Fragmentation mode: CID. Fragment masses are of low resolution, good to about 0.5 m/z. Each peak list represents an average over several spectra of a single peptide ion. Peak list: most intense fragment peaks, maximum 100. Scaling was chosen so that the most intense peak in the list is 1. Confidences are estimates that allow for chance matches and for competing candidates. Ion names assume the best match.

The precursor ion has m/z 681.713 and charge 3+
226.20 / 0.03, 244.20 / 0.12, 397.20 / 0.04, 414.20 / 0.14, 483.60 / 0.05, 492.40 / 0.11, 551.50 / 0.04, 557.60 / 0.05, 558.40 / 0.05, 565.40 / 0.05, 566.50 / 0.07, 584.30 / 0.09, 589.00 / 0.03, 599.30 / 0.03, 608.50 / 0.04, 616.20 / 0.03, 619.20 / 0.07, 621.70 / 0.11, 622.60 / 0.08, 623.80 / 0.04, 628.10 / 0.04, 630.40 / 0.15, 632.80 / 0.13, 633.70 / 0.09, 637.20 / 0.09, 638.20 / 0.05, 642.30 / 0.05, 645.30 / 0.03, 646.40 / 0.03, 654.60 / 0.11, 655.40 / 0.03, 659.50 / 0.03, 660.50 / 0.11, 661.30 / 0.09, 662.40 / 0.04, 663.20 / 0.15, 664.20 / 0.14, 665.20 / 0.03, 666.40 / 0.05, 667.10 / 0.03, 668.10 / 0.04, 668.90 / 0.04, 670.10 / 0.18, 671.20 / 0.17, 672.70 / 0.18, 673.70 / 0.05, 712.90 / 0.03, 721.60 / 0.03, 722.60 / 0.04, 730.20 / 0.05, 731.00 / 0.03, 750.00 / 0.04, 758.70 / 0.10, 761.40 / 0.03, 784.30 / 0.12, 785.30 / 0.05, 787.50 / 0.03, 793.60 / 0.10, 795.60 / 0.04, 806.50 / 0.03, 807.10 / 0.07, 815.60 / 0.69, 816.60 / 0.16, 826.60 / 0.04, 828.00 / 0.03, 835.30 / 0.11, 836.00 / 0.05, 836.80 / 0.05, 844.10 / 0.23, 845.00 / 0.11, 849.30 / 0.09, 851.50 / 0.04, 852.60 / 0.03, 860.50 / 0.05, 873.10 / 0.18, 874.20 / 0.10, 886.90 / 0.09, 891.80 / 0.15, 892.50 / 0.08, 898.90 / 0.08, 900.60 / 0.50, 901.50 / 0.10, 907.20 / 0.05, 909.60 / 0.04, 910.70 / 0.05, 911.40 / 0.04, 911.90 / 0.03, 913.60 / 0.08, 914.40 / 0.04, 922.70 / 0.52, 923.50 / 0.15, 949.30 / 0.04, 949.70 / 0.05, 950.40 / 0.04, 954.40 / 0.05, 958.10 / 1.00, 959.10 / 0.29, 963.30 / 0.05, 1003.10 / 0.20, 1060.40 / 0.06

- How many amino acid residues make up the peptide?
  19 amino acid residues.

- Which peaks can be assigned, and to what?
  y18(2+) at 958.10; y15(2+) or b15(2+) at 815.60; y17(2+) at 922.70; b17(2+) at 900.60; b16(2+) at 844.10; y16(2+) at 873.10; b11(2+) at 630.40; y4 or b4 at 414.20; y2 at 244.20; y8 at 784.30; b9(2+) at 492.40; y14(2+) or b14(2+) at 758.70; y6 at 584.30; y10 at 1060.40; y8 M+1 at 785.30; b6 at 599.30

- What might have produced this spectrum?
  1. KAVDNALRDFELSGIGLPK 99%

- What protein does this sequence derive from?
  Oligopeptidase A (prlC, P27298), residues 128 to 146.

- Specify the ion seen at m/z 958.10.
  Ion y18(2+) is the peak at m/z 958.10: the last 18 residues (AVDNALRDFELSGIGLPK), charge 2+.

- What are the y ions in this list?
  y2, y6, y8, y10, y16, y17 and y18.